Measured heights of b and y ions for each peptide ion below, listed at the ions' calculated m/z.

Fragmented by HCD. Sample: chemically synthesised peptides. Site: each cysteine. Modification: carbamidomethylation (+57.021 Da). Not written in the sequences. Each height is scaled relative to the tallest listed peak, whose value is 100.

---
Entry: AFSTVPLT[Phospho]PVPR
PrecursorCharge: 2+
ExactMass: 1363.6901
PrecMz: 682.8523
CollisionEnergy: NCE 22
mz: [219.113, 272.172, 306.145, 407.193, 430.225, 468.293, 479.760, 506.261, 573.800, 649.307, 859.444, 958.512, 1059.560, 1146.592]
intensity: [4.00, 3.00, 2.00, 3.00, 9.00, 4.00, 2.00, 17.00, 5.00, 1.00, 100.00, 6.00, 3.00, 5.00]
label: ["b(2)", "y(2)", "b(3)", "b(4)", "y(7)++", "y(4)", "y(8)++", "b(5)", "y(10)++", "y(5)", "y(7)", "y(8)", "y(9)", "y(10)"]

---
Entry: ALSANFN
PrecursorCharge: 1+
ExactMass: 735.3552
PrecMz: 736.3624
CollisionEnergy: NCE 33
mz: [133.061, 185.128, 272.160, 280.129, 343.198, 457.241, 552.241, 604.309]
intensity: [18.05, 81.93, 76.37, 100.00, 16.66, 26.39, 8.33, 47.22]
label: ["y(1)", "b(2)", "b(3)", "y(2)", "b(4)", "b(5)", "y(5)", "b(6)"]

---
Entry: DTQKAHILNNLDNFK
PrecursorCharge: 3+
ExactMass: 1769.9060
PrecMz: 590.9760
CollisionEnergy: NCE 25
mz: [147.113, 217.082, 341.169, 397.711, 454.253, 511.275, 523.251, 568.296, 636.335, 681.331, 682.352, 713.894, 750.378, 777.923, 794.416, 864.421, 977.505]
intensity: [20.00, 20.00, 60.01, 100.00, 60.01, 20.00, 20.00, 20.00, 20.00, 100.00, 60.01, 60.01, 39.99, 39.99, 20.00, 100.00, 60.01]
label: ["y(1)", "b(2)", "b(6)++", "b(7)++", "b(8)++", "b(9)++", "y(4)", "b(10)++", "y(5)", "b(6)", "b(12)++", "y(12)++", "y(6)", "y(13)++", "b(7)", "y(7)", "y(8)"]

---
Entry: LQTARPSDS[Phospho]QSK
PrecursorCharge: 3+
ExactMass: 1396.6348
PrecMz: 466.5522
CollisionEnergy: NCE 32
mz: [147.113, 234.145, 242.150, 343.198, 362.203, 414.660, 528.229, 529.202, 578.753, 642.783, 828.313]
intensity: [43.99, 50.00, 66.02, 8.00, 12.00, 5.00, 18.01, 9.00, 100.00, 16.00, 17.00]
label: ["y(1)", "y(2)", "b(2)", "b(3)", "y(3)", "y(7)++", "y(9)++", "y(4)", "y(10)++", "y(11)++", "y(7)"]

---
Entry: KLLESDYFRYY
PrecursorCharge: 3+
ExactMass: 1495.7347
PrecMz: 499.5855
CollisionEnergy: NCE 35
mz: [182.081, 242.186, 324.661, 345.145, 355.270, 406.192, 484.313, 501.246, 571.345, 576.806, 648.314, 686.372, 811.377, 849.435, 926.404, 1013.436]
intensity: [15.00, 6.00, 3.00, 8.00, 16.00, 4.00, 11.00, 45.00, 5.00, 6.00, 100.00, 41.99, 30.00, 3.00, 5.00, 2.00]
label: ["y(1)", "b(2)", "y(4)++", "y(2)", "b(3)", "y(5)++", "b(4)", "y(3)", "b(5)", "b(9)++", "y(4)", "b(6)", "y(5)", "b(7)", "y(6)", "y(7)"]

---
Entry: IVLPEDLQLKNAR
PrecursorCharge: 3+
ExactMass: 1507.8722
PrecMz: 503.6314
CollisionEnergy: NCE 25
mz: [213.160, 326.244, 360.199, 421.764, 479.277, 488.294, 543.799, 592.325, 601.378, 648.867, 698.401, 729.437, 842.521, 957.548]
intensity: [29.00, 4.00, 1.00, 1.00, 2.00, 1.00, 3.00, 100.00, 2.00, 79.98, 8.00, 2.00, 1.00, 1.00]
label: ["b(2)", "b(3)", "y(3)", "y(7)++", "y(8)++", "y(4)", "y(9)++", "y(10)++", "y(5)", "y(11)++", "y(12)++", "y(6)", "y(7)", "y(8)"]

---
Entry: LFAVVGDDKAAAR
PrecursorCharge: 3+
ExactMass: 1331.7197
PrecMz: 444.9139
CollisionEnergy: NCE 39
mz: [175.119, 246.156, 258.666, 261.160, 316.180, 317.193, 332.197, 373.693, 388.230, 402.204, 451.738, 501.272, 516.325, 536.791, 631.352, 746.379, 803.401, 902.469, 1001.537, 1072.575]
intensity: [45.00, 11.00, 12.00, 50.00, 30.00, 31.01, 14.00, 14.00, 79.00, 72.02, 60.01, 8.00, 68.99, 5.00, 38.99, 15.00, 100.00, 60.99, 7.00, 2.00]
label: ["y(1)", "y(2)", "y(5)++", "b(2)", "y(6)++", "y(3)", "b(3)", "y(7)++", "y(4)", "y(8)++", "y(9)++", "y(10)++", "y(5)", "y(11)++", "y(6)", "y(7)", "y(8)", "y(9)", "y(10)", "y(11)"]

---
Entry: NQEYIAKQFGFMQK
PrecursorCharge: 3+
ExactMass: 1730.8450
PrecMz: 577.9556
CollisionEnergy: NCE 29
mz: [136.075, 147.113, 243.109, 372.151, 406.212, 507.265, 542.784, 553.280, 599.326, 610.302, 680.858, 745.379, 757.370, 809.408, 885.429, 1013.524, 1084.561]
intensity: [28.00, 18.99, 37.99, 7.00, 13.00, 23.00, 46.00, 4.00, 38.99, 38.99, 100.00, 79.00, 43.99, 18.01, 28.00, 13.00, 23.00]
label: ["Y immonium", "y(1)", "b(2)", "b(3)", "y(3)", "y(8)++", "y(9)++", "y(4)", "y(10)++", "y(5)", "y(11)++", "y(12)++", "y(6)", "y(13)++", "y(7)", "y(8)", "y(9)"]

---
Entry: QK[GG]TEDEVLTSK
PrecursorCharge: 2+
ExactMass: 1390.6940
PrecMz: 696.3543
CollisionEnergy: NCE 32
mz: [147.113, 234.145, 335.193, 371.204, 448.277, 472.251, 547.345, 632.325, 676.388, 791.415, 845.364, 920.457, 944.432, 1021.505, 1057.516, 1245.596, 1263.643]
intensity: [21.00, 56.98, 73.00, 11.00, 42.99, 3.00, 18.99, 5.00, 18.99, 27.00, 3.00, 34.01, 6.00, 100.00, 2.00, 3.00, 3.00]
label: ["y(1)", "y(2)", "y(3)", "b(2)", "y(4)", "b(3)", "y(5)", "y(10)++", "y(6)", "y(7)", "b(6)", "y(8)", "b(7)", "y(9)", "b(8)", "b(10)", "y(10)"]

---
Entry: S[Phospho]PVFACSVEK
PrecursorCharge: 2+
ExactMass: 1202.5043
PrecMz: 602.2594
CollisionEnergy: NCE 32
mz: [147.113, 265.058, 276.155, 364.127, 375.224, 420.700, 462.256, 518.760, 622.286, 693.324, 840.392, 939.460]
intensity: [20.00, 4.00, 10.00, 16.00, 4.00, 5.00, 10.00, 5.00, 14.00, 28.00, 100.00, 12.00]
label: ["y(1)", "b(2)", "y(2)", "b(3)", "y(3)", "y(7)++", "y(4)", "y(9)++", "y(5)", "y(6)", "y(7)", "y(8)"]

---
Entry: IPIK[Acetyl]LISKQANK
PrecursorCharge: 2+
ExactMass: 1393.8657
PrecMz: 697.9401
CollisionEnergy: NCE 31
mz: [147.113, 211.144, 261.156, 324.228, 332.193, 460.251, 494.334, 536.330, 588.346, 592.872, 607.418, 624.887, 641.398, 675.378, 720.502, 788.462, 807.534, 901.547, 935.629, 1063.687, 1071.652, 1134.724, 1184.736, 1281.789]
intensity: [11.00, 16.00, 9.00, 4.00, 6.00, 5.00, 22.00, 10.00, 5.00, 10.00, 15.00, 2.00, 100.00, 15.00, 6.00, 18.99, 1.00, 23.00, 2.00, 2.00, 18.99, 2.00, 10.00, 2.00]
label: ["y(1)", "b(2)", "y(2)", "b(3)", "y(3)", "y(4)", "b(4)", "y(9)++", "y(5)", "y(10)++", "b(5)", "b(11)++", "y(11)++", "y(6)", "b(6)", "y(7)", "b(7)", "y(8)", "b(8)", "b(9)", "y(9)", "b(10)", "y(10)", "y(11)"]